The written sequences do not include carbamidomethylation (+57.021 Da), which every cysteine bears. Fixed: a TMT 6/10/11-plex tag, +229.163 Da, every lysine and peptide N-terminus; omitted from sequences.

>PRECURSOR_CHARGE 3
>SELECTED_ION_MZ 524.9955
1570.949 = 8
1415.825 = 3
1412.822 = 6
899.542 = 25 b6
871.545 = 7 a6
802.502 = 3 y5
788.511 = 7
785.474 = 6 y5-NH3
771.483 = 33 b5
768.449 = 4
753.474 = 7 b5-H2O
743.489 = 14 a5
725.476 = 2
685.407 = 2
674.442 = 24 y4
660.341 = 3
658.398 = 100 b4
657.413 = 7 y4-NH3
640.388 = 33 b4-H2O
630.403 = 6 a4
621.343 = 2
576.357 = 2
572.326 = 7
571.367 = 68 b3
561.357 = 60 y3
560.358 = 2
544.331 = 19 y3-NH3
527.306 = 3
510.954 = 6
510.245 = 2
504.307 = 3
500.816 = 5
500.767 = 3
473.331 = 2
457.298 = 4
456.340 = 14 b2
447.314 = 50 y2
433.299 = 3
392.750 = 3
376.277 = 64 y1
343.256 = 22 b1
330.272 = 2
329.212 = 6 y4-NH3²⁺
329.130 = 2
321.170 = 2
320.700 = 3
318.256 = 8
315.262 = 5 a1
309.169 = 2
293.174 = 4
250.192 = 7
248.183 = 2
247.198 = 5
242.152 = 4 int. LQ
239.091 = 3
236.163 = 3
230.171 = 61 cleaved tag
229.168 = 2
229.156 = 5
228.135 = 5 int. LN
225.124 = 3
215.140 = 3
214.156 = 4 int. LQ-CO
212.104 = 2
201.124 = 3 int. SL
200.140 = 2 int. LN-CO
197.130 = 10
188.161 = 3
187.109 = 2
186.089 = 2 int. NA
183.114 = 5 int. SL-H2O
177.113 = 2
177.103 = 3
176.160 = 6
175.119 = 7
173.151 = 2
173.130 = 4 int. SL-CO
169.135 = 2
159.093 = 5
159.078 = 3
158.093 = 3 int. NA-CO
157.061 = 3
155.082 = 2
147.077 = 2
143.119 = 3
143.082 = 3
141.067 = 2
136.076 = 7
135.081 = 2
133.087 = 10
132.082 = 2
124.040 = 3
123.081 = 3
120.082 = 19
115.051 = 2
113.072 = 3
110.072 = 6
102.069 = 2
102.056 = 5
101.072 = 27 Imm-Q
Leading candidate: LLDSLQLNAK - 0.99
Modifications: only the fixed ones
Error: -0.4 ppm
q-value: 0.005
Source protein: Peroxiredoxin (H16_B2239, Q0JZ03)
Position in protein: 161-170
Protein's organism: Cupriavidus necator
Residues the ladder does not order: none

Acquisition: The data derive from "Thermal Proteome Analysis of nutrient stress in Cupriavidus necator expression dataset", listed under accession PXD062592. This one is from Cupriavidus necator H16. Experimental condition: strain: H16; material: cells. Digested with trypsin. The peptides were measured on Q Exactive. Multiply charged fragments may be listed at their singly charged m/z, since the data were charge-deconvoluted.